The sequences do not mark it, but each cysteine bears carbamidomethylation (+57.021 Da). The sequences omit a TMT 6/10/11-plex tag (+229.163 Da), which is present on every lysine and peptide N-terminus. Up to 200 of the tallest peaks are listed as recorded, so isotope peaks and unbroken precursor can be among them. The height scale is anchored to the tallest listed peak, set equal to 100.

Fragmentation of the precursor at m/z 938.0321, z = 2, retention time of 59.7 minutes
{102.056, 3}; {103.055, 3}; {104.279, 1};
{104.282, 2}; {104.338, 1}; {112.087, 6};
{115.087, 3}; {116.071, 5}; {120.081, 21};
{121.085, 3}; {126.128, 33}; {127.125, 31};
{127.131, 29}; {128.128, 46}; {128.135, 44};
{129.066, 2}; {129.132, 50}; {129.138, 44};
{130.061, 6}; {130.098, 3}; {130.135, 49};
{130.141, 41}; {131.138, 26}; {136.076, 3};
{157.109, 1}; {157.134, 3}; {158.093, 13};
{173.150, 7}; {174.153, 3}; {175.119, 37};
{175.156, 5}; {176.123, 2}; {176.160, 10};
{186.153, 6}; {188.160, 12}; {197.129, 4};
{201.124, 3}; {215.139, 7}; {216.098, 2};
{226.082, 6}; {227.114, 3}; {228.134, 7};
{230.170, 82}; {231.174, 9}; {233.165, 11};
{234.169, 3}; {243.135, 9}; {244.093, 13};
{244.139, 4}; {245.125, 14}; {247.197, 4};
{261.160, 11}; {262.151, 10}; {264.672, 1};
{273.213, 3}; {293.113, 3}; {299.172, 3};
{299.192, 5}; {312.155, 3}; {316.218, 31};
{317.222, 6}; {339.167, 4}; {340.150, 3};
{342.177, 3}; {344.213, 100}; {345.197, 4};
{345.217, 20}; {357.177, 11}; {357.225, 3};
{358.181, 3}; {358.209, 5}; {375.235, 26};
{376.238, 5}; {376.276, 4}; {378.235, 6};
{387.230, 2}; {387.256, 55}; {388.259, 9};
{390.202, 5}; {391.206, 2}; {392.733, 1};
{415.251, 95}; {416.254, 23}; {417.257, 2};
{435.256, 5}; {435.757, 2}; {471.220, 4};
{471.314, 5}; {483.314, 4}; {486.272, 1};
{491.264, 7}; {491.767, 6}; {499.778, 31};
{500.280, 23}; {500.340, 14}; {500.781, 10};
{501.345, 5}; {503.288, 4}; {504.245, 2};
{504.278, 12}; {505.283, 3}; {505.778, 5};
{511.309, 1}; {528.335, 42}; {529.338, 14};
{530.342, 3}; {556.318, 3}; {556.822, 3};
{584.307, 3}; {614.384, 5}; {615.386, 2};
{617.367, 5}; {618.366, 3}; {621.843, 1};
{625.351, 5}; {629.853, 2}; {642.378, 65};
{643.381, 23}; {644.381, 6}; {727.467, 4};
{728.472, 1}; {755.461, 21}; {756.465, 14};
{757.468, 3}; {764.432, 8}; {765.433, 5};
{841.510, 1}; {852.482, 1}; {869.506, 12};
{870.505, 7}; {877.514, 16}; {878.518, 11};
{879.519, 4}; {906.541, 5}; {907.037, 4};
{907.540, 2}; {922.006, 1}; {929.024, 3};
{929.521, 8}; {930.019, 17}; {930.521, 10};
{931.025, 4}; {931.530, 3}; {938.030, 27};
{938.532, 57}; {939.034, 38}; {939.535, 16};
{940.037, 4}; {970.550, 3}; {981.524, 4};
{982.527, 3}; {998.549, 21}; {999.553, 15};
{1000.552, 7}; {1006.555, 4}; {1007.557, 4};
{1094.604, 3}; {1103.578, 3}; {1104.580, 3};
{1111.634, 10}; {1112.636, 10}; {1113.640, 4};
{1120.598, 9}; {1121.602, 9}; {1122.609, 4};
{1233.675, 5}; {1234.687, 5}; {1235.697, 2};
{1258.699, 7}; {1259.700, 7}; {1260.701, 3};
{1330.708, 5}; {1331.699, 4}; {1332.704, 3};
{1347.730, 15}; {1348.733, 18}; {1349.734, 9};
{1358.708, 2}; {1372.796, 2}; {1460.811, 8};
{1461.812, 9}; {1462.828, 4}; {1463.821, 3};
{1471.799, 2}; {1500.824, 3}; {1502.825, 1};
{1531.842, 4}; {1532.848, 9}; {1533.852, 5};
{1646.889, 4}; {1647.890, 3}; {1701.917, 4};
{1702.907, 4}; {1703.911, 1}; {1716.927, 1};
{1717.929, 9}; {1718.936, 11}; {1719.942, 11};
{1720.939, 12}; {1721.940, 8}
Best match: NAININELFIEISR (near certain, 99%)
Formula: C81[13C]4H140N21[15N]O25
Theoretical neutral mass: 1874.0465 Da
Precursor error: +1.7 ppm
Explained intensity: 84%
Cleavages seen: 13 of 13
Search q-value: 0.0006
Source protein: Ras-related protein Rab-22A (Rab22a, P35285)
Protein positions: 151-164
Organism: Mus musculus
Marked peaks:
  175.119 y1
  262.151 y2
  375.235 y3
  504.278 y4
  617.367 y5
  764.432 y6
  877.514 y7
  1006.555 y8
  1120.598 y9
  1233.675 y10
  1347.730 y11
  1460.811 y12
  1531.842 y13
  344.213 b1
  415.251 b2
  528.335 b3
  642.378 b4
  755.461 b5
  869.506 b6
  998.549 b7
  1111.634 b8
  1258.699 b9
  1500.824 b11
  157.109 y1-18
  158.093 y1-17
  244.139 y2-18
  245.125 y2-17
  357.225 y3-18
  358.209 y3-17
  486.272 y4-18
  1103.578 y9-17
  1330.708 y11-17
  511.309 b3-17
  625.351 b4-17
  852.482 b6-17
  981.524 b7-17
  1094.604 b8-17
  316.218 a1
  387.256 a2
  500.340 a3
  614.384 a4
  727.467 a5
  841.510 a6
  970.550 a7
  929.024 precursor-18^2+
  929.521 precursor-17^2+
  938.030 precursor^2+
  201.124 internal-IS
  215.139 internal-EL-28
  216.098 internal-NE-28
  226.082 internal-NE-18
  228.134 internal-IN
  233.165 internal-LF-28
  243.135 internal-EL
  244.093 internal-NE
  261.160 internal-LF
  299.172 internal-AIN
  339.167 internal-INE-18
  342.177 internal-NIN
  357.177 internal-INE
  390.202 internal-ELF
  471.220 internal-NINE
  503.288 internal-ELFI
  504.245 internal-NELF
  102.056 immonium E
  112.087 immonium R-17
  120.081 immonium F
  230.170 whole tag
  126.128 reporter ion
  127.125 reporter ion
  127.131 reporter ion
  128.128 reporter ion
  128.135 reporter ion
  129.132 reporter ion
  129.138 reporter ion
  130.135 reporter ion
  130.141 reporter ion
  131.138 reporter ion
  121.085 immonium F M+1
  176.123 y1 M+1
  231.174 whole tag M+1
  234.169 internal-LF-28 M+1
  317.222 a1 M+1
  345.217 b1 M+1
  358.181 internal-INE M+1
  376.238 y3 M+1
  388.259 a2 M+1
  391.206 internal-ELF M+1
  416.254 b2 M+1
  417.257 b2 M+2
  501.345 a3 M+1
  505.283 y4 M+1
  529.338 b3 M+1
  530.342 b3 M+2
  615.386 a4 M+1
  618.366 y5 M+1
  643.381 b4 M+1
  644.381 b4 M+2
  728.472 a5 M+1
  756.465 b5 M+1
  757.468 b5 M+2
  765.433 y6 M+1
  870.505 b6 M+1
  878.518 y7 M+1
  879.519 y7 M+2
  930.019 precursor-17^2+ M+1
  930.521 precursor-17^2+ M+2
  931.025 precursor-17^2+ M+3
  938.532 precursor^2+ M+1
  939.034 precursor^2+ M+2
  939.535 precursor^2+ M+3
  982.527 b7-17 M+1
  999.553 b7 M+1
  1000.552 b7 M+2
  1007.557 y8 M+1
  1104.580 y9-17 M+1
  1112.636 b8 M+1
  1113.640 b8 M+2
  1121.602 y9 M+1
  1122.609 y9 M+2
  1234.687 y10 M+1
  1235.697 y10 M+2
  1259.700 b9 M+1
  1260.701 b9 M+2
  1348.733 y11 M+1
  1349.734 y11 M+2
  1461.812 y12 M+1

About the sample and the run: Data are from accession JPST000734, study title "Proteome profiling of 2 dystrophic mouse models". Species of origin: Mus musculus. Experimental condition: strain: C57BL/6 background; material: tibialis anterior muscle; health: mixed: healthy and Duchenne muscular dystrophy models; time: 16 weeks of age; multiplexed genotypes: wild type, mdx, mdx52 (3 mice each); fraction: IEF fraction 52. Enzyme: trypsin. These are HCD spectra acquired on Q Exactive.